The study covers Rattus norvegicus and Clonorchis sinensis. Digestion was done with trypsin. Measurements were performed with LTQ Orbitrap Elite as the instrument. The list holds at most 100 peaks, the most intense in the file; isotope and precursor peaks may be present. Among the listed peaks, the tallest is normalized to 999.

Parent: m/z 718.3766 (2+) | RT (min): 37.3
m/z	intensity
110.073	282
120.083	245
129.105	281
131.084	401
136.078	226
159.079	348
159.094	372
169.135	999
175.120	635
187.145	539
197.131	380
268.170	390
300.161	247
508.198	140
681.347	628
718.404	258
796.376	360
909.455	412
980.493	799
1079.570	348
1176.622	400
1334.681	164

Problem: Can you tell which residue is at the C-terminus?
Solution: R = arginine.

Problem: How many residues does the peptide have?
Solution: Length: 13 residues.

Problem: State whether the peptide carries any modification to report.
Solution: No, nothing to report.

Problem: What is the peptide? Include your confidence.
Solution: SATPVALDFMLDR - 99%

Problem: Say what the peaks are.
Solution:
* 120.08 = imm(F)
* 131.08 = a2
* 159.08 = b2
* 169.14 = internal PV-CO
* 175.12 = y1
* 197.13 = internal PV
* 268.17 = internal PVA
* 300.16 = internal ALD
* 681.35 = y5
* 796.38 = y6
* 909.46 = y7
* 980.49 = y8
* 1079.57 = y9
* 1176.62 = y10